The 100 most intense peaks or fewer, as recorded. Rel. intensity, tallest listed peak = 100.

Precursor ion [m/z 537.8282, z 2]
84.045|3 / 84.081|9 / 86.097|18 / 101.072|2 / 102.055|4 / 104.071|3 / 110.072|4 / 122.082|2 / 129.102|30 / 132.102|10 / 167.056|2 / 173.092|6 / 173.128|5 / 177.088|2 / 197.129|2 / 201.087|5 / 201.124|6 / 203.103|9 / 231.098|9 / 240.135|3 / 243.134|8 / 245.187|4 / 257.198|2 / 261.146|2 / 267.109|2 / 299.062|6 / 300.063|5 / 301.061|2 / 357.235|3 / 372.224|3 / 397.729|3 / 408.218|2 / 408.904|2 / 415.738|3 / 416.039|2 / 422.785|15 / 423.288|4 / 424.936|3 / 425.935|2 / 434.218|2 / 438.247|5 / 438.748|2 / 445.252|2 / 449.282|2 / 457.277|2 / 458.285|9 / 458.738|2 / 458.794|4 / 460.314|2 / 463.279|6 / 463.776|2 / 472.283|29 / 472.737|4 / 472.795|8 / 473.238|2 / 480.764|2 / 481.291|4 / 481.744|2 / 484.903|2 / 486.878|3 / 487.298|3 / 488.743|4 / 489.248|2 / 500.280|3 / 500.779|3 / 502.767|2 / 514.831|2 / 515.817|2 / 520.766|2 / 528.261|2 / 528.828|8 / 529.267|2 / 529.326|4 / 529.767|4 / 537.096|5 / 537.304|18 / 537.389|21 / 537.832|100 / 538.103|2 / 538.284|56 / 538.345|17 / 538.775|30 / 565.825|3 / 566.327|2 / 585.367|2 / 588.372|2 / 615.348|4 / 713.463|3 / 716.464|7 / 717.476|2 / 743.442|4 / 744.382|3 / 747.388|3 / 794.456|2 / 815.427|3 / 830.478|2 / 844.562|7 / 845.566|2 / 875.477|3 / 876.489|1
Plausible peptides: {"TEKKQKSIL": "confident"}
Modified residues: none
Calculated mass: 1073.6445 Da
Mass error: -2.4 ppm
Share of listed intensity explained: 42%
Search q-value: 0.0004
Observed mass: 1073.642 Da
Annotation: imm(E-H2O) = 84.045, imm(K-NH3) = 84.081, imm(L/I) = 86.097, imm(Q) = 101.072, imm(E) = 102.055, y1 = 132.102, a2 = 203.103, b2 = 231.098, y2 = 245.187, b6^2 = 372.224, b7^2 = 415.738, y7^2 = 422.785, y7^2 M+1 = 423.288, int(QKSI) = 457.277, y4 = 460.314, b8-H2O^2 = 463.279, b8^2 = 472.283, p-H2O^2 = 528.828, p-H2O^2 M+1 = 529.326, p^2 = 537.832, y5 = 588.372, b5 = 615.348, y6 = 716.464, b6 = 743.442, b7 = 830.478, y7 = 844.562, y7 M+1 = 845.566

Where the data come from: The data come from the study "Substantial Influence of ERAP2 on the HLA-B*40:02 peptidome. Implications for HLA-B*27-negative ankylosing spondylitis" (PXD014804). Sample origin: Homo sapiens. The sample: strain: HMy2.C1R transfected with HLA-B*40:02; material: B lymphoblastoid cells; extract: HLA class I-bound peptides (W6/32 immunoaffinity, acid elution). A protease was not used on the sample before the peptides were measured. MS/MS on Q Exactive, fragmentation by HCD.